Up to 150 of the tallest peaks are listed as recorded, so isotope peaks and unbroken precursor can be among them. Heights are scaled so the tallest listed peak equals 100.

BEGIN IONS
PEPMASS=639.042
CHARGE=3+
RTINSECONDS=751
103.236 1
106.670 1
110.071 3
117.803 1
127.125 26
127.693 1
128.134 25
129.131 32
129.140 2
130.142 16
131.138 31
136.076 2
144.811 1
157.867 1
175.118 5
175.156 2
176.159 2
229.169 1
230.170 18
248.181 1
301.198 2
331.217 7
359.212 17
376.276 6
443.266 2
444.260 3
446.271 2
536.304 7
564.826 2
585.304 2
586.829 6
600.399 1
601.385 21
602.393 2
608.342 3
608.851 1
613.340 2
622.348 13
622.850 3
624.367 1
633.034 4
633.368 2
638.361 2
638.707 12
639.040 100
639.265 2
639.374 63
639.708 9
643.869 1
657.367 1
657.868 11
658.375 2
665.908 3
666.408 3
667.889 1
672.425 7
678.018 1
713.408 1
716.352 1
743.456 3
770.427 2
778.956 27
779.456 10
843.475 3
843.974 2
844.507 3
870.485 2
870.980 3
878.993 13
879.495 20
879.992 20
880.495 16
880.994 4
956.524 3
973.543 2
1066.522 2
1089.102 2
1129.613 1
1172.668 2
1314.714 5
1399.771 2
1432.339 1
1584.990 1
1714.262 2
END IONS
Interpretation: [TMT6plex]-EPEK[TMT6plex]ETAAPQK[TMT6plex]
Match probability: 99%
Formula: C76[13C]12H146N17[15N]3O26
Monoisotopic mass: 1914.1031 Da
Intensity explained: 76%
Bonds covered: 8 of 10
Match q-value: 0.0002
Source protein: Coiled-coil domain containing 137 (CCDC137, A0A8V1ANZ5)
Residues: 145-155
Protein's organism: Gallus gallus
Observed mass: 1914.104 Da
Stretches of unproven order: P2-E3, P9-Q10
Interpreted peaks: 639.040 is prec 3+, 639.374 is prec 3+ M+1, 129.131 is reporter, 131.138 is reporter, 778.956 is y10 2+, 127.125 is reporter, 128.134 is reporter, 601.385 is y3, 230.170 is tag ion, 359.212 is b1, 130.142 is reporter, 622.348 is b7 2+, 657.868 is b8 2+, 779.456 is y10 2+ M+1, 639.708 is prec 3+ M+2, 331.217 is a1, 672.425 is y4, 536.304 is b5 2+, 586.829 is b6 2+, 376.276 is y1, 1314.714 is b8, 633.034 is prec-H2O 3+, 666.408 is y8 2+ M+1, 844.507 is y6, 956.524 is y7-NH3, 665.908 is y8 2+, 743.456 is y5, 622.850 is b7 2+ M+1, 633.368 is prec-H2O 3+ M+1, 129.140 is reporter, 658.375 is b8 2+ M+1, 770.427 is b10 2+, 585.304 is b3, 973.543 is y7, 602.393 is y3 M+1, 301.198 is y3 2+, 1172.668 is b6, 613.340 is b7-H2O 2+

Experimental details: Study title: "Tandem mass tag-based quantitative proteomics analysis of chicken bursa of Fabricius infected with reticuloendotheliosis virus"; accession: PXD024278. The origin of the sample is Gallus gallus. The peptides come from proteins digested with trypsin. Recorded with HCD fragmentation (instrument: Q Exactive Plus).